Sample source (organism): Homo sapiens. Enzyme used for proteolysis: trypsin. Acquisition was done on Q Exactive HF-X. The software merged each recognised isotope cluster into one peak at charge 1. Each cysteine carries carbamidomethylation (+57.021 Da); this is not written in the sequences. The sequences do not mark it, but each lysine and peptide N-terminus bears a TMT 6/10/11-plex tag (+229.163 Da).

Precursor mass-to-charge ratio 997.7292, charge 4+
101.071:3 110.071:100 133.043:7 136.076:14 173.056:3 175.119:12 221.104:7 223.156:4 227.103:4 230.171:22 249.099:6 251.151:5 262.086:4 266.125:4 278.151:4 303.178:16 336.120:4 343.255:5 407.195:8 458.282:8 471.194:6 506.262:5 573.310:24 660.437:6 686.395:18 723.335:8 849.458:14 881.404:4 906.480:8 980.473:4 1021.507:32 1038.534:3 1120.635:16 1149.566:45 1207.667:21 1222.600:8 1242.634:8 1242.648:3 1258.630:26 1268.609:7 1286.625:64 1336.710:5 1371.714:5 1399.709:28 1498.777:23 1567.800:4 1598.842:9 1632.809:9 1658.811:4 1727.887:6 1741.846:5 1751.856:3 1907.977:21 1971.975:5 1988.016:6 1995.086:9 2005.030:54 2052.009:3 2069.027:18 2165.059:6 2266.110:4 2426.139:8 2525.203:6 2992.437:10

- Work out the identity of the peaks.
  - y1, 175.119
- y3, 660.437
- y7, 1120.635
- y8, 1207.667
- y9, 1336.710
- y11, 1598.842
- y12, 1727.887
- y14, 1971.975
- y15, 2069.027
- b1, 343.255
- b2, 458.282
- b3, 573.310
- b4, 686.395
- b5, 849.458
- b6, 906.480
- b7, 1021.507
- b8, 1149.566
- b9, 1286.625
- b10, 1399.709
- b11, 1498.777
- b12, 1658.811
- y14-CH4SO, 1907.977
- y15-CH4SO, 2005.030
- y15-NH3, 2052.009
- y16-CH4SO, 2165.059
- y17-CH4SO, 2266.110
- y18-CH4SO, 2426.139
- y19-CH4SO, 2525.203
- b9-H2O, 1268.609
- b13-H2O, 1741.846
- a9, 1258.630
- a10, 1371.714
- int(GD), 173.056
- int(HL-CO), 223.156
- int(HL), 251.151
- int(CT), 262.086
- int(QH), 266.125
- int(YGD), 336.120
- int(PPM[Oxidation]E), 471.194
- imm Q, 101.071
- imm H, 110.071
- imm C(cam), 133.043
- imm Y, 136.076
- tag ion, 230.171

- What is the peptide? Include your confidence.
  IDDIYGDQHLVCTCPPM[Oxidation]EVYESPFSEQKR
Conf.: 0.98
Other possibilities: nothing close